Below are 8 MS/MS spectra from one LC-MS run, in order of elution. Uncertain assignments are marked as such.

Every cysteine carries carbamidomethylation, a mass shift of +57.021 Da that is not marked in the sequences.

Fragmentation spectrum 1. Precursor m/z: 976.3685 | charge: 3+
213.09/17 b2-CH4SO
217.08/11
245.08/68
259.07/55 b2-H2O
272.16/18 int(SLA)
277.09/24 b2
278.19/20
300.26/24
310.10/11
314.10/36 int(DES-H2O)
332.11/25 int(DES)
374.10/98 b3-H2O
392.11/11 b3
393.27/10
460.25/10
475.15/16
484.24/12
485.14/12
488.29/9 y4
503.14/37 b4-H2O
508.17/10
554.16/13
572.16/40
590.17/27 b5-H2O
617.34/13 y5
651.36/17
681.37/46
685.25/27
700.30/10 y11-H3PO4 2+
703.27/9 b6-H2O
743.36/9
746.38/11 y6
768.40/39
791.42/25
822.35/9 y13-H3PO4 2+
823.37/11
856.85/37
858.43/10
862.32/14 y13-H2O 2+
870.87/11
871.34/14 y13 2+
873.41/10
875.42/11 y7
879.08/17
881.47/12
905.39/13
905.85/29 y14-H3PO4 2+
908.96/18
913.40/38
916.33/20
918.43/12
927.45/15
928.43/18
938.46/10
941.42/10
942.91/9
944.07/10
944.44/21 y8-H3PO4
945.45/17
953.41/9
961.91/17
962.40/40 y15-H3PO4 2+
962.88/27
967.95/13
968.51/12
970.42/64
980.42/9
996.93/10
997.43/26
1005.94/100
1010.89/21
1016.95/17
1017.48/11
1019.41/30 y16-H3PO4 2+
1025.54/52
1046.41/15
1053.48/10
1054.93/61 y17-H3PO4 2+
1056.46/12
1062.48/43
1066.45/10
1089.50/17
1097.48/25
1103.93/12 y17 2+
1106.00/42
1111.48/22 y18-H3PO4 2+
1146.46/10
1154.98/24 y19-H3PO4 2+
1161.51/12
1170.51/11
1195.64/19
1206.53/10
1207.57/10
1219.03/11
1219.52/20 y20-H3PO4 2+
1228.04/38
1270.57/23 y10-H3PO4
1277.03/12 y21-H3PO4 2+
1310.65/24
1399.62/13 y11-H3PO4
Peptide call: EM[Oxidation]DESLANLS[Phospho]EDEYYS[Phospho]EEERNAK [0.99]
Monoisotopic mass: 2926.0777 Da
Mass error: +2.0 ppm
Bonds covered: 8 of 22

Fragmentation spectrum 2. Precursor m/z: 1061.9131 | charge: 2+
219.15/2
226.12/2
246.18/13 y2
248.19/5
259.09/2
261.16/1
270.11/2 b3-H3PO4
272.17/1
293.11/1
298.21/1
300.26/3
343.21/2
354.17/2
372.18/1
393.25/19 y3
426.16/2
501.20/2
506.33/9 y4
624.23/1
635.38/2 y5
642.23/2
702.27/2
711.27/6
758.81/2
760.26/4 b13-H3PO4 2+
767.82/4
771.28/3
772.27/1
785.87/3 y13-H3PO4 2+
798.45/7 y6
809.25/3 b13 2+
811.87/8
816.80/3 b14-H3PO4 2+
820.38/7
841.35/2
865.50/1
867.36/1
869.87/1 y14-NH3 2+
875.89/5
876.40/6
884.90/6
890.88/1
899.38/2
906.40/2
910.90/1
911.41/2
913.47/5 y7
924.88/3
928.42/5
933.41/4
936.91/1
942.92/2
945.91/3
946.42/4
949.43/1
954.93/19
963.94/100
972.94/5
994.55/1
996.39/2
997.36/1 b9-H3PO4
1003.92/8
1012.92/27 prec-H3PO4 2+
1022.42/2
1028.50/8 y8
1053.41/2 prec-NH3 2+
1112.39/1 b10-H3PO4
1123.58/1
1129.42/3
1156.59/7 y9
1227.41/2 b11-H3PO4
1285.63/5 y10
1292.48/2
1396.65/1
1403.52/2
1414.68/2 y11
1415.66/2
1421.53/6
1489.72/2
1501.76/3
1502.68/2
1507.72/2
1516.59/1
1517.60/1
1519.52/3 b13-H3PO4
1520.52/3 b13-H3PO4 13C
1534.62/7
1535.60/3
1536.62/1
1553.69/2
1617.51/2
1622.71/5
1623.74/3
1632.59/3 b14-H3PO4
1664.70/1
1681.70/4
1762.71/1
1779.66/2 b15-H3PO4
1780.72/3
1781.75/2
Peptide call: AS[Phospho]ESSS[Phospho]EEKDDYEIFVK [0.30]; else ASES[Phospho]S[Phospho]SEEKDDYEIFVK [0.25]; else ASES[Phospho]SS[Phospho]EEKDDYEIFVK [0.20]; else AS[Phospho]ESS[Phospho]SEEKDDYEIFVK [0.20]
Localization is not certain.

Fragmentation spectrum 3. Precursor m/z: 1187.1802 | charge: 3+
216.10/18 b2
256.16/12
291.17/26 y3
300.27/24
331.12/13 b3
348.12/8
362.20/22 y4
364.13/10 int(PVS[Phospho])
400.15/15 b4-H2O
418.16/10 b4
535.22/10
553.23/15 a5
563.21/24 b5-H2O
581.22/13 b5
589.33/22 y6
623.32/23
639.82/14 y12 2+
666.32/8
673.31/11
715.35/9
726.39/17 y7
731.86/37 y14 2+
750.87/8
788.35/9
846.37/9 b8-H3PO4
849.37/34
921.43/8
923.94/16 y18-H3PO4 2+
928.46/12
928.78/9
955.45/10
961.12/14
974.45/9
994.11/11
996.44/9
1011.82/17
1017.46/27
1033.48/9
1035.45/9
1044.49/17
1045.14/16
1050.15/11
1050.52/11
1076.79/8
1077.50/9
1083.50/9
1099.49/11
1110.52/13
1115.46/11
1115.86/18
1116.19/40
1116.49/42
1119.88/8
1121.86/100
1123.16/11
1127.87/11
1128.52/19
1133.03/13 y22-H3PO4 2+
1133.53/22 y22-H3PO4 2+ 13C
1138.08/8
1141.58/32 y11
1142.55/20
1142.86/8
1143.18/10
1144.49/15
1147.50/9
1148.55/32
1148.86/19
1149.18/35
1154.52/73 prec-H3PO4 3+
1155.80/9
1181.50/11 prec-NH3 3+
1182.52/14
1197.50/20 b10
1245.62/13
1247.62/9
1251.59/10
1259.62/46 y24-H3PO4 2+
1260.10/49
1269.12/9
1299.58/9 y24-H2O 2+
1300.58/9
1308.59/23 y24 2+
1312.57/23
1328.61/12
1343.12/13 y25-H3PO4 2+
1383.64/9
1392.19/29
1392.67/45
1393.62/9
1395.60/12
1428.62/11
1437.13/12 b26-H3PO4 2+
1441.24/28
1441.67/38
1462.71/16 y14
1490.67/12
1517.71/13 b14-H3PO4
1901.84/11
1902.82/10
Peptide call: SQDSYPVS[Phospho]PRPFSSPSMS[Phospho]PSHGMNIHNLASGK [0.70]; else SQDSYPVS[Phospho]PRPFSSPS[Phospho]MSPSHGMNIHNLASGK [0.20]
Localization is not certain.

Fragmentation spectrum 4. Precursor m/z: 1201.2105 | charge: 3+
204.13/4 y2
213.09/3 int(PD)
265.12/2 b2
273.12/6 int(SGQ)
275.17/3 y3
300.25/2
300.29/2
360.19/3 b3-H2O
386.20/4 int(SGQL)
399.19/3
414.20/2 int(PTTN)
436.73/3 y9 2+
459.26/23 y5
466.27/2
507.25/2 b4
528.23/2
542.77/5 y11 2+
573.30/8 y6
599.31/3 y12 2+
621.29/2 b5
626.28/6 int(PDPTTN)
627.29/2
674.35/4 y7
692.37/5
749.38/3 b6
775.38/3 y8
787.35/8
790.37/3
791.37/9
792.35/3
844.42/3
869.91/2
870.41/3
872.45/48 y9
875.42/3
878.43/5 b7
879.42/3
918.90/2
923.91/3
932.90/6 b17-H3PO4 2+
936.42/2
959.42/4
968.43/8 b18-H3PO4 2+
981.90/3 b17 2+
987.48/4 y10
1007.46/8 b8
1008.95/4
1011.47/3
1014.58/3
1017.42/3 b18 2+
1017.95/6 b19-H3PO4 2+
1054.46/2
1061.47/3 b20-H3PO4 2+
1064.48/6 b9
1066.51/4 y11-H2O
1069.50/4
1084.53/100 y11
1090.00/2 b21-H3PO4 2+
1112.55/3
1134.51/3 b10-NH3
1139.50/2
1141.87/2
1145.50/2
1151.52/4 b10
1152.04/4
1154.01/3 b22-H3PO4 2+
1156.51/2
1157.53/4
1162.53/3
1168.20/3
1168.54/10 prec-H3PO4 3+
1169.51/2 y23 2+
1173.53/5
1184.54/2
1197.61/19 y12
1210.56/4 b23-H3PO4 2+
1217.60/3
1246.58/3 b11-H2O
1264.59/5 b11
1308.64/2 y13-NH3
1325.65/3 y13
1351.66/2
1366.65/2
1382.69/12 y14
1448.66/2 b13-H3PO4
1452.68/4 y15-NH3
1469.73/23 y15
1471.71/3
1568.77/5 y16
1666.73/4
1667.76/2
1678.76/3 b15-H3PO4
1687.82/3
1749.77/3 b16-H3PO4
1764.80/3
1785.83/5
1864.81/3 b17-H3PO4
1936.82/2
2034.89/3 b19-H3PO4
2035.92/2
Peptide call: YTLENKEEGSLS[Phospho]DTEADAVSGQLPDPTTNPSAGK [0.70]; else YTLENKEEGSLSDT[Phospho]EADAVSGQLPDPTTNPSAGK [0.30]
Localization is not certain.

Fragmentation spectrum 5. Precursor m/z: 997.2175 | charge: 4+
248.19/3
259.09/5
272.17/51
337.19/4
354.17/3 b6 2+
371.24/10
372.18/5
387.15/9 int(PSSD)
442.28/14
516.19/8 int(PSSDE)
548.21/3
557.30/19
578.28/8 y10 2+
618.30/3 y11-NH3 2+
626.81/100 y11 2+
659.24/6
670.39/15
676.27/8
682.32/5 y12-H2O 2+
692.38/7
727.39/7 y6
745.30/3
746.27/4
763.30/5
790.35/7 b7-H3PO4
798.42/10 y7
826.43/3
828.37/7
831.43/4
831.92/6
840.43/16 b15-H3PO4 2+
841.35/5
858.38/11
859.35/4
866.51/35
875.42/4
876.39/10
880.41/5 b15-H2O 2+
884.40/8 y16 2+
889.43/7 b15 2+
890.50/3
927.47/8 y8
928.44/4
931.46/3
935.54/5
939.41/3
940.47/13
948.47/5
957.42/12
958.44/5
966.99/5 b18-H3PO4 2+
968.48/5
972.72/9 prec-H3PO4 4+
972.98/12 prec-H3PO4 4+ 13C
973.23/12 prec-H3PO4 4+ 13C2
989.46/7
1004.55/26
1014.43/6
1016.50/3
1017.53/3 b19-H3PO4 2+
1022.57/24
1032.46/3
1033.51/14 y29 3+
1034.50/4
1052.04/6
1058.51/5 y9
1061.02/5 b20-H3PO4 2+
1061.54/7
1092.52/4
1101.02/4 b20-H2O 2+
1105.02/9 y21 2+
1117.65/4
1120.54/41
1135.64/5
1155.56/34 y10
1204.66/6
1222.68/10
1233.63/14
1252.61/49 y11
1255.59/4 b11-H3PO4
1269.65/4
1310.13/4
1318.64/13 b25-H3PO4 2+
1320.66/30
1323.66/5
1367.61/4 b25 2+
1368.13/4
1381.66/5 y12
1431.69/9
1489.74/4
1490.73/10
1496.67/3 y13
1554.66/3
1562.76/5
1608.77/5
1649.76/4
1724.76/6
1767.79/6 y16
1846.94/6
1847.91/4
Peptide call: NS[Phospho]PVTKT[Phospho]PPRDLPTIPGVTSPSSDEPPMEASQSHLR [0.65]; else NS[Phospho]PVT[Phospho]KTPPRDLPTIPGVTSPSSDEPPMEASQSHLR [0.15]
Localization is not certain.

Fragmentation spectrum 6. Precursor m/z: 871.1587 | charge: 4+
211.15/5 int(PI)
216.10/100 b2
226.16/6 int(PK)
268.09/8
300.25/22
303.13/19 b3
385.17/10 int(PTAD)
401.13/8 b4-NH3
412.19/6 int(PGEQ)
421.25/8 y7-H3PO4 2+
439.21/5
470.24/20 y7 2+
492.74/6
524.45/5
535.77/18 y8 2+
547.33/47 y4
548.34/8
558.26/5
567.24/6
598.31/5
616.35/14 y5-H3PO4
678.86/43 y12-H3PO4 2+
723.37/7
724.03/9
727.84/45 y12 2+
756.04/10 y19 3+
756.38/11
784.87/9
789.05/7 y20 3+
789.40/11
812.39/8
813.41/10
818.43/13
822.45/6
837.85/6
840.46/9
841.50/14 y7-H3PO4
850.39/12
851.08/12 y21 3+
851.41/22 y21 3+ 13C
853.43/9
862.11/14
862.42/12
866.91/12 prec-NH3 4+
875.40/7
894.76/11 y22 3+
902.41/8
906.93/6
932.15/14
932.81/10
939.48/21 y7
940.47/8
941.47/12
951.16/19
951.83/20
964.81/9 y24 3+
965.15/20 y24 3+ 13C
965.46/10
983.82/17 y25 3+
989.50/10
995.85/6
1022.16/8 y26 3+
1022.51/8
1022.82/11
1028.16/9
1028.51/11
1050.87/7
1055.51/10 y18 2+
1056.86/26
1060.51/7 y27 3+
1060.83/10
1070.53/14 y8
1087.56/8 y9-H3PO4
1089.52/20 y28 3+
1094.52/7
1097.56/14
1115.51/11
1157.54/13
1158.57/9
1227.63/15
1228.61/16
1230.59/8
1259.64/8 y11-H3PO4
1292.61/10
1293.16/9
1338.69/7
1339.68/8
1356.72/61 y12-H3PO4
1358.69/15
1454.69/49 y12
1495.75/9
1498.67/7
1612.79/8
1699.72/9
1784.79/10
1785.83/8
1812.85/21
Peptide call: SQSDDGPIMWVRPGEQMIPTADMPKS[Phospho]PFKR [0.99]
Monoisotopic mass: 3480.6030 Da
Mass error: +0.8 ppm
Bonds covered: 14 of 29
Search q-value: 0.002

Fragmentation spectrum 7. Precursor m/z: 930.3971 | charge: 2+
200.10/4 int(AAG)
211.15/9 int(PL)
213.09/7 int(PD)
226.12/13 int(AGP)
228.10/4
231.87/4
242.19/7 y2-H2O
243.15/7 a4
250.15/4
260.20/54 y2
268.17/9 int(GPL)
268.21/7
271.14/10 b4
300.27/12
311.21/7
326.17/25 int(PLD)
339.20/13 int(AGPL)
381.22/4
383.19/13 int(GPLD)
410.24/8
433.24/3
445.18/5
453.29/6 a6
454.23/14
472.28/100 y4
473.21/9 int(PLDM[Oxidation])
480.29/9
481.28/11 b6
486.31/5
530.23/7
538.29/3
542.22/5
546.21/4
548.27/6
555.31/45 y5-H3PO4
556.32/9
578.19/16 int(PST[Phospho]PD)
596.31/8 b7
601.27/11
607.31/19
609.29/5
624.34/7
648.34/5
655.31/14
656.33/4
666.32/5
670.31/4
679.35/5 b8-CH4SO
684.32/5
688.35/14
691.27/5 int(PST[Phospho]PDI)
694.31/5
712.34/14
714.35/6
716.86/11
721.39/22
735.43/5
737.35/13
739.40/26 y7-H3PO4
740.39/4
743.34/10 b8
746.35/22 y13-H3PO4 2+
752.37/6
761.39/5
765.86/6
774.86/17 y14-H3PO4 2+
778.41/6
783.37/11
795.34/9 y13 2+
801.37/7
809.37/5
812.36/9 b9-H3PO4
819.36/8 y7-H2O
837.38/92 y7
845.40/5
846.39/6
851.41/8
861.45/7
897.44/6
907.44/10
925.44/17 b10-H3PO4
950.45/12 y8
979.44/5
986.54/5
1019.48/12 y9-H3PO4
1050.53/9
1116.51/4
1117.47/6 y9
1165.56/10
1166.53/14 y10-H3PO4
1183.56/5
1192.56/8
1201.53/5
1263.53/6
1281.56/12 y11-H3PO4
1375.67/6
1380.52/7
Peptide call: AAAGPLDM[Oxidation]S[Phospho]LPST[Phospho]PDIK [0.95]; else AAAGPLDM[Oxidation]S[Phospho]LPS[Phospho]TPDIK [0.05]
Localization is not certain.
Monoisotopic mass: 1858.7825 Da
Mass error: -1.5 ppm
Bonds covered: 8 of 16

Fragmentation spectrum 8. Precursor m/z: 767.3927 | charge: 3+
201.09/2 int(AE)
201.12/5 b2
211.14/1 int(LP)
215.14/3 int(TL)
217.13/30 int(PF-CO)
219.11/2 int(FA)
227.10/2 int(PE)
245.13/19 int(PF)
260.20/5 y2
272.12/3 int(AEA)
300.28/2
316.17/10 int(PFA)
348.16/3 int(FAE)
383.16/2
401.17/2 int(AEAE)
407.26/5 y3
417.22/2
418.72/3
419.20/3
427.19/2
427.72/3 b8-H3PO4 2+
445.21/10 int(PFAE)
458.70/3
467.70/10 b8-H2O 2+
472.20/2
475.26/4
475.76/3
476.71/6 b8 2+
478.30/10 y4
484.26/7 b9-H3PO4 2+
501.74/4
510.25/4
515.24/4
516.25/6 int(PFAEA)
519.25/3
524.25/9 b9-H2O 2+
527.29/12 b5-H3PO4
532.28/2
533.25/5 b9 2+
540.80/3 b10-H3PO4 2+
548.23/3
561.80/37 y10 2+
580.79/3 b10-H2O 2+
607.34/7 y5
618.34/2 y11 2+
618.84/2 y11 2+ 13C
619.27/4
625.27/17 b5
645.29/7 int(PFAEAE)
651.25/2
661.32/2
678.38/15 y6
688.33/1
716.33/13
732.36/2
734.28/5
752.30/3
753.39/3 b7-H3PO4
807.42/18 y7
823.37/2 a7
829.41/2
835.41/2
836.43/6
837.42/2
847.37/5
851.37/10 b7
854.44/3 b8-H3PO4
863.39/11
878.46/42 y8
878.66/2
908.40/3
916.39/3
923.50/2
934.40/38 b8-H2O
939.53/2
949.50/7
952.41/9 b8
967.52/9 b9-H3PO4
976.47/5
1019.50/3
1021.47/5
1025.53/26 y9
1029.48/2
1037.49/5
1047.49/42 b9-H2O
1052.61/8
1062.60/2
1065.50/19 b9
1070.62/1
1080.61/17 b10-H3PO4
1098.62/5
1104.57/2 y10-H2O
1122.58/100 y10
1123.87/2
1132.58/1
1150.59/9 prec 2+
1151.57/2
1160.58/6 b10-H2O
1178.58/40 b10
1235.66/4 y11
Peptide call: SLS[Phospho]RTPETLLPFAEAEAFLK [0.50]; else SLSRT[Phospho]PETLLPFAEAEAFLK [0.45]
Localization is not certain.

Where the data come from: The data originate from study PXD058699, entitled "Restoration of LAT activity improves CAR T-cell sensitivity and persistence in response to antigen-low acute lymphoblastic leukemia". Material from Homo sapiens was analysed. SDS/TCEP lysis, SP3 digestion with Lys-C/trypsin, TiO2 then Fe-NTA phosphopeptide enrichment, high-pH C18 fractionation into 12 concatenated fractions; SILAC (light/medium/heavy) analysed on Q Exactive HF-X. Experimental condition: strain: Jurkat (CD22BBz CAR clone) co-incubated with NALM6; material: cells; time: 15 min co-incubation; extract: phosphopeptides (TiO2 and Fe-NTA enrichment); fraction: high pH fraction 5. The enzyme used for digestion was trypsin. Note that the data were acquired on Q Exactive HF-X with HCD fragmentation.